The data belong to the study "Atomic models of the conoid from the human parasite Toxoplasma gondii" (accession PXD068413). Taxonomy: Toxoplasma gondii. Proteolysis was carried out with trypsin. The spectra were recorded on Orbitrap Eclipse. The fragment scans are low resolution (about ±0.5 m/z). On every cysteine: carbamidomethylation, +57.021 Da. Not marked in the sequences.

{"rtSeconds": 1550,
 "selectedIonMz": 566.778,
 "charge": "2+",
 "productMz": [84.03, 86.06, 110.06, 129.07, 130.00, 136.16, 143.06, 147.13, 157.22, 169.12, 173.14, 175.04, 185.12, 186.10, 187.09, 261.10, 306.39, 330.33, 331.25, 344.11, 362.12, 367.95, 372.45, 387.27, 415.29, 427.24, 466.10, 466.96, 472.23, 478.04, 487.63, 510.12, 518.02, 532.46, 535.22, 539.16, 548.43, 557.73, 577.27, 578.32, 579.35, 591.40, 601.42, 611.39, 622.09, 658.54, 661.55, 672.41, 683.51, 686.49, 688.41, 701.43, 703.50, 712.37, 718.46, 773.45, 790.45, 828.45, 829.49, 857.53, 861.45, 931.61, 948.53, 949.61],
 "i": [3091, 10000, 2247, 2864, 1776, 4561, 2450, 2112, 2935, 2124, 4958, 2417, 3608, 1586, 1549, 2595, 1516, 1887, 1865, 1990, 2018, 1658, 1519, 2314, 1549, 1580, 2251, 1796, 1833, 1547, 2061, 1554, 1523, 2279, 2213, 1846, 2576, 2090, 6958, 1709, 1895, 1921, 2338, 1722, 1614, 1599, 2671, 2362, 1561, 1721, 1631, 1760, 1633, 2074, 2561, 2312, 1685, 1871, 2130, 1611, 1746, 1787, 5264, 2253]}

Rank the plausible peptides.
#1 LASAEEELDR: 0.99

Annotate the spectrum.
157.22 a2 or y1-H2O; 175.04 y1; 185.12 b2; 472.23 b5; 532.46 y4; 557.73 parent-H2O++; 601.42 b6; 661.55 y5; 712.37 b7-H2O; 773.45 y6-NH3; 790.45 y6; 861.45 y7; 948.53 y8; 949.61 y8 iso1

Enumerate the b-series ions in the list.
b2, b5 and b6.

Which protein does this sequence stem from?
Centrosome-associated protein CEP250 (CEP250, S8GH32), residues 1982 to 1991.

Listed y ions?
y1, y4, y5, y6, y7 and y8.

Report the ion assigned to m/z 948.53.
The identity of the m/z 948.53 peak is y8: the last 8 residues (SAEEELDR), charge 1+.